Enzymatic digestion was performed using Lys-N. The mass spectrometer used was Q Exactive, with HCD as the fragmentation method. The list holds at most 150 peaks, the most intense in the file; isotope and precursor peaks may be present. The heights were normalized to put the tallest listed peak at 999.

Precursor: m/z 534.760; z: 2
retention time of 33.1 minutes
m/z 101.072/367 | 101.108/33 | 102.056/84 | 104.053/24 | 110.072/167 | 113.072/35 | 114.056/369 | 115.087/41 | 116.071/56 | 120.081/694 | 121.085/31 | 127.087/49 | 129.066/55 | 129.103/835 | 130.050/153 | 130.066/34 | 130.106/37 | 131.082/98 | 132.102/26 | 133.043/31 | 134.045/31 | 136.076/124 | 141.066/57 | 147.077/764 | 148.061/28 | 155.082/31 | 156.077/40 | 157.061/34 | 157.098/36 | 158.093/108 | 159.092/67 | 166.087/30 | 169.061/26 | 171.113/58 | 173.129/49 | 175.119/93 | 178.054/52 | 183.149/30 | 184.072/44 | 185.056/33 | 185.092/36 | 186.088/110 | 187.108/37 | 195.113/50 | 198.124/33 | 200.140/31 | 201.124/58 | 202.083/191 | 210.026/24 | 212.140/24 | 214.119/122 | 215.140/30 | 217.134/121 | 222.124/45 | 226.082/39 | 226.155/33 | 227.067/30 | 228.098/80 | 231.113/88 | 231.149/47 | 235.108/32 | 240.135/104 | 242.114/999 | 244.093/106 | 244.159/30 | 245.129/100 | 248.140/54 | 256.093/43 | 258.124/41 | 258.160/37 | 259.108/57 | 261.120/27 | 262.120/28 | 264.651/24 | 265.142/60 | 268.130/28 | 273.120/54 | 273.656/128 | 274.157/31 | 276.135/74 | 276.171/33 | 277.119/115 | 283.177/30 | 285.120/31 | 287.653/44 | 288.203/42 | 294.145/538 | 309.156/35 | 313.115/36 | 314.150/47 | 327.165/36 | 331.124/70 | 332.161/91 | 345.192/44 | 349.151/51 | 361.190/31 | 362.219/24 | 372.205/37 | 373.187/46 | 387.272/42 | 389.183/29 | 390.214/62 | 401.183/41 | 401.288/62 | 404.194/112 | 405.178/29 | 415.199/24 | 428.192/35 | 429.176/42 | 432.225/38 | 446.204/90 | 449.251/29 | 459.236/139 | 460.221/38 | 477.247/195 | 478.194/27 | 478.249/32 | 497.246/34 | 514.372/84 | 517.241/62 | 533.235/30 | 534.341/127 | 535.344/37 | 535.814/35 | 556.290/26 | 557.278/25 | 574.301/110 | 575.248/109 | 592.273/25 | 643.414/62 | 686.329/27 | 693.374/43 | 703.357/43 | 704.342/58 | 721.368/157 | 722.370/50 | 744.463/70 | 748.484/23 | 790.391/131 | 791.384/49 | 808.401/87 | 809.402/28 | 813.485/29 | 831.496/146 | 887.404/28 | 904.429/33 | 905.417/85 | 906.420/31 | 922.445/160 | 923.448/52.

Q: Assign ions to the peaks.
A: 147.077 is y2 +AG, 261.120 is y3 +N, 592.273 is y6 +PFS, 276.171 is b2 +KF, 390.214 is b3 +N, 477.247 is b4 +S, 574.301 is b5 +P, 287.653 is b5++, 721.368 is b6 +F, 361.190 is b6++, 808.401 is b7 +S, 922.445 is b8 +N, 497.246 is b9++ +A, 129.066 is y2-H2O, 244.093 is y3-NH3, 331.124 is y4-NH3, 478.194 is y5-NH3, 575.248 is y6-NH3, 258.160 is b2-H2O, 372.205 is b3-H2O, 373.187 is b3-NH3, 459.236 is b4-H2O, 460.221 is b4-NH3, 556.290 is b5-H2O, 557.278 is b5-NH3, 703.357 is b6-H2O, 704.342 is b6-NH3, 790.391 is b7-H2O, 904.429 is b8-H2O, 905.417 is b8-NH3, 101.108 is a1, 362.219 is a3, 449.251 is a4, 693.374 is a6, 273.120 is internal-SNA, 314.150 is internal-SPF-H2O, 332.161 is internal-SPF, 349.151 is internal-FNS, 446.204 is internal-FNSP, 517.241 is internal-PFSNA, 120.081 is F immonium, 121.085 is F immonium M+1, 478.249 is b4 M+1, 722.370 is b6 M+1, 809.402 is b7 M+1, 906.420 is b8-NH3 M+1, 923.448 is b8 M+1

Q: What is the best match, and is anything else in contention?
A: {"KFNSPFSNAG": "99%"}

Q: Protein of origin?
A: Calreticulin (BOX15_Mlig004264g3, A0A267FN87), residues 78 to 87.